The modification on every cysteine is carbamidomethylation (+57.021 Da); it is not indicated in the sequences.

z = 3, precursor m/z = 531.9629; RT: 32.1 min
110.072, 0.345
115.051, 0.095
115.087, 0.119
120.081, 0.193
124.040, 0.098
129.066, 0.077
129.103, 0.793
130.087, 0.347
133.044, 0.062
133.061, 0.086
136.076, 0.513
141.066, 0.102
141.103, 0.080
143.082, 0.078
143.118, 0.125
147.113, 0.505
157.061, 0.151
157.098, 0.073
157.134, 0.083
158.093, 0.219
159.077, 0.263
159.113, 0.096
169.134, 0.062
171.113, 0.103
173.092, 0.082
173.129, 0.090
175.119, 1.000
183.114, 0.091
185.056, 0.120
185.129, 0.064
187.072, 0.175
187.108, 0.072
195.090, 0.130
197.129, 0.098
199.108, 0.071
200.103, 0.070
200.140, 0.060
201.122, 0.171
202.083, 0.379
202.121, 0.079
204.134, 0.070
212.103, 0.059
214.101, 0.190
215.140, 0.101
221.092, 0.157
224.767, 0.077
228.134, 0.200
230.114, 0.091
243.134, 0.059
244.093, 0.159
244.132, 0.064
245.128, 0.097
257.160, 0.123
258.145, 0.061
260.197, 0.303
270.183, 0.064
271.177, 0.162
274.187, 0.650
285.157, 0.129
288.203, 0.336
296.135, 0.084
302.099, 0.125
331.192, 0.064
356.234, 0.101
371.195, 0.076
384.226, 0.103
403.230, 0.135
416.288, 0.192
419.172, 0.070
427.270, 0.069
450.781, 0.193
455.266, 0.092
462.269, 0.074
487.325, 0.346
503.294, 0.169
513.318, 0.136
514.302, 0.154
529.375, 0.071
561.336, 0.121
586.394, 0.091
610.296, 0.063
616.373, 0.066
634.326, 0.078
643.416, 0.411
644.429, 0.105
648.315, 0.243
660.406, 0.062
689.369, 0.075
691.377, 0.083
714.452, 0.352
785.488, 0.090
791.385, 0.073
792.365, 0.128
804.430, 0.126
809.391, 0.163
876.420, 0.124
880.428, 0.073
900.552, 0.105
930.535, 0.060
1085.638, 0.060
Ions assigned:
y1 +K 147.113
y2 +I 260.197
y4 +GV 416.288
y5 +A 487.325
y6 +V 586.394
y7 +G 643.416
y8 +A 714.452
y9 +A 785.488
y12 +TQA 1085.638
b2 +SN 202.083
b6 610.296
b8 +QA 809.391
b9 +A 880.428
y1-H2O 129.103
y1-NH3 130.087
b2-NH3 185.056
b8-H2O 791.385
b8-NH3 792.365
int AAG 200.103
int AGV 228.134
int GVI 270.183
int NIG 285.157
int GHT 296.135
Imm-H 110.072
Sequence: SNIGHTQAAAGVAGVIK [0.99]
Monoisotopic mass: 1592.8635 Da
Precursor mass error: +2.1 ppm
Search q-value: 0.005
Protein: Polyketide synthase (C4TAQ7)
Species: Streptomyces peucetius

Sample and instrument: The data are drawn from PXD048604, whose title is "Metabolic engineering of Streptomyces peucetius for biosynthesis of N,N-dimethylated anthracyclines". Derived from Streptomyces peucetius subsp. caesius. The digest was prepared with trypsin. Fragmentation was carried out by HCD, with Q Exactive HF as the instrument.